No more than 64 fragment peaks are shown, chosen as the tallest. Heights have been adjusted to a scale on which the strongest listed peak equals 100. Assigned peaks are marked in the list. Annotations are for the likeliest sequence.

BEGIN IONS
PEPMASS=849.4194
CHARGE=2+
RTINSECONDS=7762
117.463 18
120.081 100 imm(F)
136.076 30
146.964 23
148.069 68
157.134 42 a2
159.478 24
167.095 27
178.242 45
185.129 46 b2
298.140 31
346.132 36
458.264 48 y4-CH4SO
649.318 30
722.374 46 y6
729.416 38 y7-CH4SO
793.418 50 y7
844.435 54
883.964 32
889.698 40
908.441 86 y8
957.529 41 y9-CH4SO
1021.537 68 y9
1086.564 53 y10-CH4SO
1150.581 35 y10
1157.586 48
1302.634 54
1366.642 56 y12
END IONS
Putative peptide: LAFSEELDATVM[Oxidation]EVK
Conf.: almost certain, 99%
Mods: oxidation on M12
Molecular formula: C74H120N16O27S
Theoretical neutral mass: 1696.8230 Da
Precursor error: +0.8 ppm
From protein: Eukaryotic translation initiation factor 5B (iffb-1, G5EGT7)
Species: Caenorhabditis elegans
Precursor neutral mass: 1696.824 Da
Stretches of unproven order: L1-A2, S4-E5, T10-K15

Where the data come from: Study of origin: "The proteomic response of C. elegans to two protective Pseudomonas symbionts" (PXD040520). Taxon: Caenorhabditis elegans. About 1,500 worms per replicate were lysed with SDS/guanidinium buffer, sonicated with glass beads, reduced, alkylated and digested by SP3. Label-free DDA HCD nanoLC-MS/MS used a 2 h gradient on a 50 cm C18 column with an Orbitrap Fusion Lumos. Experimental condition: material: whole body; genotype: wild type; treatment: Pseudomonas lurida MYb11; time: 12 h post L4 (young adult); medium: peptone-free medium plates. The peptides come from proteins digested with trypsin. Instrument = Orbitrap Fusion Lumos; fragmentation = HCD.